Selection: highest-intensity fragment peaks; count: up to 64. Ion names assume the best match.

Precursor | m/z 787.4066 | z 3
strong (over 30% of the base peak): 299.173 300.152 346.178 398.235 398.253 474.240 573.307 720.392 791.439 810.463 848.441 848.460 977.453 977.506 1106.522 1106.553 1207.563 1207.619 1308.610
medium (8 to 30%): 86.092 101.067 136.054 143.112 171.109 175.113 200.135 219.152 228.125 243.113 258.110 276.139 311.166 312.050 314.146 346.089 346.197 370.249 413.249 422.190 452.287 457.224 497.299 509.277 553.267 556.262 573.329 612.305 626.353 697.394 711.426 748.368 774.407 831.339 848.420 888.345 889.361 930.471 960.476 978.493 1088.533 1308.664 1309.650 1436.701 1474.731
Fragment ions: 346.18 y_3 +GNR, 474.24 y_4 +Q, 573.31 y_5 +V, 720.39 y_6 +F, 848.44 y_8 +GA, 1106.52 y_10 +EE, 1207.56 y_11 +T, 1308.61 y_12 +T, 1436.70 y_14 +GA, 299.17 b_3 +GIQ, 398.24 b_4 +V, 497.30 b_5 +V, 626.35 b_6 +E, 697.39 b_7 +A, 810.46 b_8 +I, 457.22 y_4-NH3, 1088.53 y_10-H2O, 258.11 EGA internal, 300.15 VEA internal
Peptide call: GIQVVEAINGATTEEGAFVQGNR [0.99]
Molecular formula: C100H162N30O36; Calculated mass: 2359.1768 Da; Error: +9.0 ppm; Matched intensity: 43%; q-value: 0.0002; Protein match: Antigen 43 (flu, P39180); Position in protein: 658-680; Species: Escherichia coli; Neutral mass: 2359.198 Da; Stretches of unproven order: G1-Q3, G10-A11, G16-A17, G21-R23

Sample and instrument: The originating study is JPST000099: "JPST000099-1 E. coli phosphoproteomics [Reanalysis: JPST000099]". The origin of the sample is Escherichia coli. Recorded for this sample: extract: phosphopeptide enrichment. Protease: trypsin. Source instrument: TripleTOF 5600.